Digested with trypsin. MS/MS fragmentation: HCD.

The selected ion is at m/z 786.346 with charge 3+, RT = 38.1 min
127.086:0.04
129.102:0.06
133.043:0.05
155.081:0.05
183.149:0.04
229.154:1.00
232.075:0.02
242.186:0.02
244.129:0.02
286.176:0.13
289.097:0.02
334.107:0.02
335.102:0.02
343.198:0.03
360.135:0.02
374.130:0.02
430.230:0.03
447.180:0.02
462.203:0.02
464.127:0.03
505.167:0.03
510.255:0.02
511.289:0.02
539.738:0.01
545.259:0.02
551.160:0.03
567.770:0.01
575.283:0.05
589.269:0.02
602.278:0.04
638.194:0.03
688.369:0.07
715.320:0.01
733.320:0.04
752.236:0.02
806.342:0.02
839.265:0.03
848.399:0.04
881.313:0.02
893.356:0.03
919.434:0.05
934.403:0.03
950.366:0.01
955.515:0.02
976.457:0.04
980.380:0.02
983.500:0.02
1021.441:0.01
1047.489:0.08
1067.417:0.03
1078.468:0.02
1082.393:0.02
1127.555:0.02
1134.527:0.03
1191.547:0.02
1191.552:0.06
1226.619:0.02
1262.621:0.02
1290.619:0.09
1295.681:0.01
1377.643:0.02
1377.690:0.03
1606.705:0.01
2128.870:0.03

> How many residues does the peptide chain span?
24 residues.

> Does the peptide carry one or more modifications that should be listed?
Yes, it has oxidation on M5, carbamidomethylation on C7 and carbamidomethylation on C16.

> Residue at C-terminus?
The residue is leucine or isoleucine (L/I).

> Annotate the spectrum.
229.154 is y2, 286.176 is y3, 343.198 is y4, 430.230 is y5, 545.259 is y6, 602.278 is y7, 733.320 is y8, 893.356 is y9, 980.380 is y10, 1067.417 is y11, 242.186 is b2, 575.283 is b5, 688.369 is b6, 848.399 is b7, 919.434 is b8, 976.457 is b9, 1047.489 is b10, 1134.527 is b11, 567.770 is b11^2, 1191.552 is b12, 1290.619 is b13, 1377.643 is b14, 2128.870 is b22, 511.289 is b5-64, 983.500 is b10-64, 1127.555 is b12-64, 1226.619 is b13-64, 1606.705 is b16-18, 1262.621 is a13, 127.086 is internal-GP-28, 155.081 is internal-GP, 232.075 is internal-C[Carbamidomethyl]A, 244.129 is internal-KD, 289.097 is internal-C[Carbamidomethyl]AG, 334.107 is internal-DAM[Oxidation], 335.102 is internal-SSC[Carbamidomethyl], 360.135 is internal-C[Carbamidomethyl]AGA, 462.203 is internal-KDAM[Oxidation], 464.127 is internal-C[Carbamidomethyl]MGD, 133.043 is imm. C(cam)

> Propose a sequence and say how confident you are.
IKDAM[Oxidation]IC[Carbamidomethyl]AGASGVSSC[Carbamidomethyl]MGDSGGPL (secure, 99%)

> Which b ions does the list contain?
b2, b5, b6, b7, b8, b9, b10, b11, b12, b13, b14 and b22.

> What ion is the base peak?
The m/z 229.154 peak is y2, meaning the last 2 residues (PL), charge 1+.

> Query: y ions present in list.
y2, y3, y4, y5, y6, y7, y8, y9, y10 and y11.